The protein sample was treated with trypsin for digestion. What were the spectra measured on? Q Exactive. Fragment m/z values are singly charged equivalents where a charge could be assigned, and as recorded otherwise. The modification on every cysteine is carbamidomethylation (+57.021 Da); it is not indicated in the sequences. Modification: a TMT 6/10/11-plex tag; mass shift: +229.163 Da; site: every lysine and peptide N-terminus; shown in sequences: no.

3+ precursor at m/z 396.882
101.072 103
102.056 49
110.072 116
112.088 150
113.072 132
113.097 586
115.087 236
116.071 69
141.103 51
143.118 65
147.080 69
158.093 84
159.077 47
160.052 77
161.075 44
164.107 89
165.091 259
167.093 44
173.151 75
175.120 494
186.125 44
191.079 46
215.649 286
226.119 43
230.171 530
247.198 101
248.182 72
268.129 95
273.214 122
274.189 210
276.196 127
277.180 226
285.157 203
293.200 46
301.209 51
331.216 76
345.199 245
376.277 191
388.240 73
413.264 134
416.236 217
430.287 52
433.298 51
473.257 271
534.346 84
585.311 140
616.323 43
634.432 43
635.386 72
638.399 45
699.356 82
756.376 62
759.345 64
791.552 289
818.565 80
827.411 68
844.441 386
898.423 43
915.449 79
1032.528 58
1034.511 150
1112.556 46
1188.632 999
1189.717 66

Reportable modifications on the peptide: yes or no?
Negative.

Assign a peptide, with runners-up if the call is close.
DAGNGDRVR
Assignment confidence: 99%
Competing matches: none in contention

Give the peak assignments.
175.120 is y1+ | 274.189 is y2+ | 430.287 is y3+ | 215.649 is y3++ | 844.441 is y8+ | 345.199 is b1+ | 416.236 is b2+ | 473.257 is b3+ | 759.345 is b6+ | 915.449 is b7+ | 158.093 is y1-NH3+ | 413.264 is y3-NH3+ | 585.311 is y5-NH3+ | 699.356 is y6-NH3+ | 756.376 is y7-NH3+ | 827.411 is y8-NH3+ | 898.423 is b7-NH3+ | 388.240 is a2+ | 1188.632 is precursor+ | 112.088 is imm R-NH3 | 230.171 is whole tag

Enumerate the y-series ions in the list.
y1, y2, y3 and y8.

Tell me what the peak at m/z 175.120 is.
Ion y1+ is the peak at m/z 175.120: the last residue (R), charge 1+.

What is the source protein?
DUF3300 domain-containing protein (H16_B2076, Q0JZG6), residues 389 to 397.